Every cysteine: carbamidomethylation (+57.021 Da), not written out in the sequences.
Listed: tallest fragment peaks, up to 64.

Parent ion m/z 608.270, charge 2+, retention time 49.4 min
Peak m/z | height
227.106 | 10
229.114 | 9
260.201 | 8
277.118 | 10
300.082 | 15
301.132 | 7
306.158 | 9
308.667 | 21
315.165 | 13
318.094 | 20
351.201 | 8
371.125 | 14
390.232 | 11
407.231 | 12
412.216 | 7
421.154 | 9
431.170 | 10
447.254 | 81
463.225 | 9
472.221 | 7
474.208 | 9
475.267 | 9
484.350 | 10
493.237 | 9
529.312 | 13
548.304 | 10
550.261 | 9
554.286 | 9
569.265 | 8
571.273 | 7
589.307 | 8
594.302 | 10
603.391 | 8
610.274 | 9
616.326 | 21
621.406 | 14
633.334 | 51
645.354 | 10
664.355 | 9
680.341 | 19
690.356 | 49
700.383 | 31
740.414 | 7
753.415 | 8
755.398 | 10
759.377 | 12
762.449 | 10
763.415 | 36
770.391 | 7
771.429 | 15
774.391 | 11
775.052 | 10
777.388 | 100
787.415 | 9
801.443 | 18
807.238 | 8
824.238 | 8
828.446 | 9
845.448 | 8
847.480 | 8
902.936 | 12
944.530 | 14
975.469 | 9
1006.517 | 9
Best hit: DSDAFSWM[+15.9949]LK
Estimated probability: 0.90
Calculated monoisotopic mass: 1214.5278 Da
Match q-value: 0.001
Observed mass: 1214.525 Da
Fragment assignments: y2 at 260.201, b3-H2O at 300.082, b3 at 318.094, b4-H2O at 371.125, y3 at 407.231, y4-CH4SO at 529.312, y5 at 680.341, y6-CH4SO at 763.415

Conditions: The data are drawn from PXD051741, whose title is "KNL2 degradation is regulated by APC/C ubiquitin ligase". The sample was taken from Arabidopsis thaliana. Sample conditions: extract: IgG bead affinity purification, in-gel tryptic digest. Proteolysis was carried out with trypsin. Data were collected on maXis.